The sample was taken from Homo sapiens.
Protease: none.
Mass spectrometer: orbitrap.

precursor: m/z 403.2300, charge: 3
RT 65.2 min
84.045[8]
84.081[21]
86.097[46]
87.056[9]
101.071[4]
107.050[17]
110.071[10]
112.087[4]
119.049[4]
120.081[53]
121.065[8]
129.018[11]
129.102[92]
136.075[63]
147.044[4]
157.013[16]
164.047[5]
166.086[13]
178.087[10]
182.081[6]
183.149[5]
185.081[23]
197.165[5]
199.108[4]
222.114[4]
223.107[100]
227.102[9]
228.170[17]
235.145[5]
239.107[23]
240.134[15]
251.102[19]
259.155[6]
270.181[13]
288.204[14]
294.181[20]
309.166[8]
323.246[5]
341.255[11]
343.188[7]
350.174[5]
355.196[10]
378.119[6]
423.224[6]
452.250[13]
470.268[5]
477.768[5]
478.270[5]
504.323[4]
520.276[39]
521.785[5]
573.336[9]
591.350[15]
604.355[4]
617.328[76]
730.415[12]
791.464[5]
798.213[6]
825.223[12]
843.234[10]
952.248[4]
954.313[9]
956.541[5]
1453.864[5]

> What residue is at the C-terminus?
F (phenylalanine).

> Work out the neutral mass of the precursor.
Mass (neutral) 1206.668 Da, computed as (m/z − 1.00728) × 3.

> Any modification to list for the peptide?
No.

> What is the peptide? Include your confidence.
* SYVKLPPEKF - confident

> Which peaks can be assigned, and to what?
  84.045 immonium E-H2O
  84.081 immonium K-NH3
  86.097 immonium L/I
  120.081 immonium F
  136.075 immonium Y
  166.086 y(1)
  199.108 internal PE-CO
  223.107 a(2)
  227.102 internal PE
  228.170 internal VK
  251.102 b(2)
  294.181 y(2)
  309.166 y(5)++
  341.255 internal VKL
  350.174 b(3)
  355.196 internal PEK
  423.224 y(3)
  452.250 internal PPEK
  478.270 b(4)
  520.276 y(4)
  573.336 b(5)-H2O
  591.350 b(5)
  617.328 y(5)
  730.415 y(6)

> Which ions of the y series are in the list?
y1, y2, y3, y4, y5 and y6.

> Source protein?
Vacuolar protein sorting-associated protein 33A (VPS33A, Q96AX1), residues 259 to 268.

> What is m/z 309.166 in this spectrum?
m/z 309.166, ion y(5)++, the last 5 residues (PPEKF), charge 2+.